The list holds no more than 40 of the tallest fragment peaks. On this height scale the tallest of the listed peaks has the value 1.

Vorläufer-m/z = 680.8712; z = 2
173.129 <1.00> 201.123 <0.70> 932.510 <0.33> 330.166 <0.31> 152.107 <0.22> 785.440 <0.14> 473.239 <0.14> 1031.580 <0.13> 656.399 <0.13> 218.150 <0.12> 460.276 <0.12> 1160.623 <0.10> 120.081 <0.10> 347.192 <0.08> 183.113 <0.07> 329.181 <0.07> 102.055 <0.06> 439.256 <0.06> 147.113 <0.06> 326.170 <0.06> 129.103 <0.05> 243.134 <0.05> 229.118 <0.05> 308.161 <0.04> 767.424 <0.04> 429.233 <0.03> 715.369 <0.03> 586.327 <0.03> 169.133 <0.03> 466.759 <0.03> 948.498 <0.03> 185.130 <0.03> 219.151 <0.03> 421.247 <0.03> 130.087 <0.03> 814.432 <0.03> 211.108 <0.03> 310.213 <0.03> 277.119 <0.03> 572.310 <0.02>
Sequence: SLEVFEK[Crotonyl]LEAK
Estimated confidence: secure
Other possibilities: none close
Modified residues: crotonylation on K7
Precursor mass error: -0.5 ppm
Share of listed intensity explained: 91%
Species: Escherichia coli
Order not fixed by the main ion series: S1-L2
Ion assignments:
173.129 <1.00>(a2) 201.123 <0.70>(b2) 932.510 <0.33>(y7) 330.166 <0.31>(b3) 152.107 <0.22>(?) 785.440 <0.14>(y6) 473.239 <0.14>(int. FEK[Crotonyl]) 1031.580 <0.13>(y8) 656.399 <0.13>(y5) 218.150 <0.12>(y2) 460.276 <0.12>(y4) 1160.623 <0.10>(y9) 120.081 <0.10>(imm F) 347.192 <0.08>(y3) 183.113 <0.07>(b2-H2O) 329.181 <0.07>(y3-H2O) 102.055 <0.06>(imm E) 439.256 <0.06>(int. EK[Crotonyl]L) 147.113 <0.06>(y1) 326.170 <0.06>(int. EK[Crotonyl]) 129.103 <0.05>(y1-H2O) 243.134 <0.05>(int. LE) 229.118 <0.05>(int. EV) 308.161 <0.04>(int. EK[Crotonyl]-H2O) 767.424 <0.04>(y6-H2O) 429.233 <0.03>(b4) 715.369 <0.03>(?) 586.327 <0.03>(int. FEK[Crotonyl]L) 169.133 <0.03>(?) 466.759 <0.03>(y7 2+) 948.498 <0.03>(?) 185.130 <0.03>(?) 219.151 <0.03>(?) 421.247 <0.03>(int. EK[Crotonyl]L-H2O) 130.087 <0.03>(y1-NH3) 814.432 <0.03>(?) 211.108 <0.03>(int. EV-H2O) 310.213 <0.03>(int. K[Crotonyl]L) 277.119 <0.03>(int. FE) 572.310 <0.02>(int. VFEK[Crotonyl])

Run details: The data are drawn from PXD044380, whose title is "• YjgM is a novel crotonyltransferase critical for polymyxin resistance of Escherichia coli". Material from Escherichia coli was analysed. Sample details: material: whole-cell protein; genotype: wild type; extract: crotonyl-lysine peptide enrichment. The digestion used trypsin. Acquired on Q Exactive with HCD.